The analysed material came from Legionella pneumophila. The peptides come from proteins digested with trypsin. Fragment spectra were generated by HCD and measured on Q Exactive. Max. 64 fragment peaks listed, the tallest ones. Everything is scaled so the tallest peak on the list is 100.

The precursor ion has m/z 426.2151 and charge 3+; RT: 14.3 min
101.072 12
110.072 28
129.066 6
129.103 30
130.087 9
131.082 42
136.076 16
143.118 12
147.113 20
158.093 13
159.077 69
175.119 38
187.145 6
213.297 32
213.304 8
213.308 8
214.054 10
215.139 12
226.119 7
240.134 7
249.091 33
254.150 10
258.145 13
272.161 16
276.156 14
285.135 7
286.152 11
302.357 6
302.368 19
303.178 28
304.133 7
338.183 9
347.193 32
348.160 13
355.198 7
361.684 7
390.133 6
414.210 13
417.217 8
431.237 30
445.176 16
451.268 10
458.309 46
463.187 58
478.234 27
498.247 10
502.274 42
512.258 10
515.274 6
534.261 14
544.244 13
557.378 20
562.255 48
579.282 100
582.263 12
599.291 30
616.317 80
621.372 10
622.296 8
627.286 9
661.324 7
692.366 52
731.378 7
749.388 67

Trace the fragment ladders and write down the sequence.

At charge 3+, a precursor m/z of 426.2151 gives a neutral mass of 1275.623 Da.

Reading from the C-terminal end, the y series starts at water plus a proton (19.018):
y1 175.119: +156.101 = R
y2 303.178: +128.059 = Q
y3 431.237: +128.059 = Q
y4 502.274: +71.037 = A
y5 616.317: +114.043 = N
From the last y ion to the whole peptide (MH+): 660.31 = a stretch that the mass alone does not identify

b ladder from the N-terminus, baseline proton = 1.007:
b2 249.091: +248.084 = a gap that may be M(+15.99) + T (this step gives no order)
b3 348.160: +99.069 = V
b4 463.187: +115.027 = D
b5 562.255: +99.068 = V
b6 661.324: +99.069 = V

Result: [248.084]VDVVNAQQR, incomplete where a mass is shown.

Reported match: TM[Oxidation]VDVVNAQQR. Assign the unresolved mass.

TM[Oxidation] weighs 248.083, for the gap of 248.084.
Calculated mass 1275.624 Da; observed 1275.623 Da.

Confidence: 0.99
Peak labels: 101.072 [imm Q] | 158.093 [y1-NH3] | 175.119 [y1] | 249.091 [b2] | 286.152 [y2-NH3] | 303.178 [y2] | 348.160 [b3] | 414.210 [y3-NH3] | 431.237 [y3] | 445.176 [b4-H2O] | 463.187 [b4] | 502.274 [y4] | 534.261 [a5] | 544.244 [b5-H2O] | 562.255 [b5] | 599.291 [y5-NH3] | 616.317 [y5] | 661.324 [b6]